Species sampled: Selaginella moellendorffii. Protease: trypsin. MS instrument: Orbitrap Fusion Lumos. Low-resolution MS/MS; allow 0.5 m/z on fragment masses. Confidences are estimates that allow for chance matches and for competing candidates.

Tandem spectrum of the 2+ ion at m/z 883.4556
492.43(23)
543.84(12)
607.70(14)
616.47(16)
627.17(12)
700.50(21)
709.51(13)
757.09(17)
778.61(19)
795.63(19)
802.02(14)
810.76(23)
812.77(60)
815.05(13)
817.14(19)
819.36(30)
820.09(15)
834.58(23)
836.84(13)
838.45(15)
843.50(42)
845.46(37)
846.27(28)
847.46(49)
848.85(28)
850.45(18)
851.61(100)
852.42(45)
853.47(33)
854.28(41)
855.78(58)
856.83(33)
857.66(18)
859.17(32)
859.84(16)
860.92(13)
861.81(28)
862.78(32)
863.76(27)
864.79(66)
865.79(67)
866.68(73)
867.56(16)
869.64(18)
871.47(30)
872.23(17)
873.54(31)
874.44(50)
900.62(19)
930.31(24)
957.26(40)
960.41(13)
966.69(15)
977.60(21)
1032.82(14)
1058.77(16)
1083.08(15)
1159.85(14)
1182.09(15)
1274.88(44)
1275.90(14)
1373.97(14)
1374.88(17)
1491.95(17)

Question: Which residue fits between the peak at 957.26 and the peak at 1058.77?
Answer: Between the peaks lies a gap of 101.51, matching threonine (T), for which the residue mass is 101.05.

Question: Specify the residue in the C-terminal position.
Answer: That is lysine (K).

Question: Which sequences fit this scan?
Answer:
1. AAHLVDTTNQVGHFQK	0.99

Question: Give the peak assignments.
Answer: {"b5": 492.43, "y5": 616.47, "y14^2": 812.77, "y7": 843.50, "prec-18^2": 874.44, "y8": 957.26, "y9": 1058.77, "y10": 1159.85, "y11": 1274.88, "y11 M+1": 1275.90, "b14": 1491.95}

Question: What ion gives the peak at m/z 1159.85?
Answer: The ion y10 accounts for m/z 1159.85: the last 10 residues (TTNQVGHFQK), charge 1+.

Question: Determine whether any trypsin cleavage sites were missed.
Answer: Missed sites: 0.

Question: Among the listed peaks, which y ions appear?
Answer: y5, y7, y8, y9, y10, y11 and y14.